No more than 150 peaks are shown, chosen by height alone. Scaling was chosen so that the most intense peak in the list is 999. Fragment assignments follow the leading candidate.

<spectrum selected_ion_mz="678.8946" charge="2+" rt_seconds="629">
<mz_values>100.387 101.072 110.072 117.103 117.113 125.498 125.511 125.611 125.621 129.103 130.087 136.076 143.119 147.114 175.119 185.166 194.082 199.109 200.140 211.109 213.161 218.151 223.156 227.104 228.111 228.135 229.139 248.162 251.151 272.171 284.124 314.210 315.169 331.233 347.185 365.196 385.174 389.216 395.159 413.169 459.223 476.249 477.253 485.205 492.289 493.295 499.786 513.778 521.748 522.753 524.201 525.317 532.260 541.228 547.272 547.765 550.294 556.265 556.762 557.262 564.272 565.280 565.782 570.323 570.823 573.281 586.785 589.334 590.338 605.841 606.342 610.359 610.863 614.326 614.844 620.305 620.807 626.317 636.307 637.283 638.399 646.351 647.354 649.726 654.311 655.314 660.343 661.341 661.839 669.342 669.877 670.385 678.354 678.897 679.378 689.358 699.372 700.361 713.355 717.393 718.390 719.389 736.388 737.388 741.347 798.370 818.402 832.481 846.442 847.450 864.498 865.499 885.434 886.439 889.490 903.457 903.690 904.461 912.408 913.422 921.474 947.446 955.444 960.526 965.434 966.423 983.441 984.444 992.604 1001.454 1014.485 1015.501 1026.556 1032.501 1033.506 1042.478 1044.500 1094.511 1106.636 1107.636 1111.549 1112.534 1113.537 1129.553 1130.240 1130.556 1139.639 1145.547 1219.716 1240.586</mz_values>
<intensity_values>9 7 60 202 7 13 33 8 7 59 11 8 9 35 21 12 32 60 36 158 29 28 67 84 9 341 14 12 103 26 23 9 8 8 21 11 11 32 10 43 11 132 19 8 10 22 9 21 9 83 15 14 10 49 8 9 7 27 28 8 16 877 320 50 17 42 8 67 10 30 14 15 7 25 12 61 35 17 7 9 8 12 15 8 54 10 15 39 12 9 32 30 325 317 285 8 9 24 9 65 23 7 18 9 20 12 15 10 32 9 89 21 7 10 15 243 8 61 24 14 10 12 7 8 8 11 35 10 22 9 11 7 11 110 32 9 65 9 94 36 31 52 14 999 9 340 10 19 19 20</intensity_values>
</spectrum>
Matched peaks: {"147.114": "y1", "218.151": "y2", "331.233": "y3", "525.317": "y5", "638.399": "y6", "864.498": "y8", "992.604": "y9", "1106.636": "y10", "1219.716": "y11", "610.359": "y11^2+", "251.151": "b2", "365.196": "b3", "493.295": "b4", "832.481": "b7", "889.490": "b8", "1026.556": "b9", "513.778": "b9^2+", "1139.639": "b10", "570.323": "b10^2+", "605.841": "b11^2+", "129.103": "y1-H2O", "130.087": "y1-NH3", "200.140": "y2-H2O", "314.210": "y3-NH3", "347.185": "b3-H2O", "223.156": "a2", "678.897": "prec^2+", "110.072": "immonium H", "570.823": "b10^2+ iso1", "606.342": "b11^2+ iso1", "610.863": "y11^2+ iso1", "865.499": "y8 iso1", "1107.636": "y10 iso1"}
Candidates, best first: {"HLNKPEIGHLAK": "90%"}
Error: +5.4 ppm | Intensity explained: 17% | Protein match: Large ribosomal subunit protein uL3 (rplC, Q72CI0) | Protein's organism: Nitratidesulfovibrio vulgaris | Measured neutral mass: 1355.775 Da
Probably co-isolated: VLTPEEEEQKR, charge 2, m/z 679.35; its peaks: y1 175.119, b2 213.161, y5 689.358, y6 818.402, y7 947.446, y8 1044.500, y9 1145.547

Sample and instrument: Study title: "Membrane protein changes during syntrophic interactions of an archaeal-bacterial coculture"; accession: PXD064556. Organisms in this study: Nitratidesulfovibrio vulgaris str. Hildenborough and Methanococcus maripaludis S2. Sample details: material: whole cells; medium: CCMA medium, anaerobic, 37 °C; time: stationary phase. Digest: trypsin. Instrument and fragmentation method: Orbitrap Exploris 480, HCD.